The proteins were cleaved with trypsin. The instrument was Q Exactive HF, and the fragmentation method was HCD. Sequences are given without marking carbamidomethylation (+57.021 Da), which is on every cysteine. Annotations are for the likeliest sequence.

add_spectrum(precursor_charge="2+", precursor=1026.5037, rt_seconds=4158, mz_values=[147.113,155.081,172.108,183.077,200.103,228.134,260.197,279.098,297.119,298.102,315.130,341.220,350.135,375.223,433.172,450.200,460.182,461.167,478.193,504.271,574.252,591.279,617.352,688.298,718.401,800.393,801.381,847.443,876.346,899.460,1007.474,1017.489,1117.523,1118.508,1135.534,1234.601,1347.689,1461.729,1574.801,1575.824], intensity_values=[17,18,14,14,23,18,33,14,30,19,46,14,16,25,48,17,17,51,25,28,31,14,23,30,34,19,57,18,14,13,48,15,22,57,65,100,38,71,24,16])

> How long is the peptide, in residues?
It contains 17 residues.

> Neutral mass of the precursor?
Neutral mass = 2 × (m/z − 1.00728) = 2050.993 Da.

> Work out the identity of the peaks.
147.11: y1, 172.11: a2, 183.08: b2-NH3, 200.10: b2, 228.13: LN internal, 260.20: y2, 279.10: DY internal, 297.12: b3-H2O, 298.10: b3-NH3, 315.13: b3, 341.22: LNL internal, 350.14: ADY internal, 375.22: y3, 450.20: a4, 460.18: b4-H2O, 461.17: b4-NH3, 478.19: b4, 504.27: y4, 574.25: b5-NH3, 591.28: b5, 617.35: y5, 688.30: b6-NH3, 718.40: y6, 800.39: b7-H2O, 801.38: b7-NH3, 847.44: y7, 899.46: b8-H2O, 1007.47: y8, 1017.49: prec-H2O++, 1117.52: y9-H2O, 1118.51: y9-NH3, 1135.53: y9, 1234.60: y10, 1347.69: y11, 1461.73: y12, 1574.80: y13

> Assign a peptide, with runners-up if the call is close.
QADYLNLVQCETLEDLK
Conf.: 0.99
Alternative assignments: -

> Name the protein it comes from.
V-type proton ATPase subunit d 1 (VhaAC39-1, Q9W4P5), residues 29 to 45 (shared; other genes: 1).

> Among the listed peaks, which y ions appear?
y1, y2, y3, y4, y5, y6, y7, y8, y9, y10, y11, y12 and y13.

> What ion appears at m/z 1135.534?
The annotation at m/z 1135.534 is y9, which stands for the last 9 residues (QCETLEDLK), charge 1+.

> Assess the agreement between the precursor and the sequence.
The mass error is +2.3 ppm, as the calculated m/z is 1026.5013.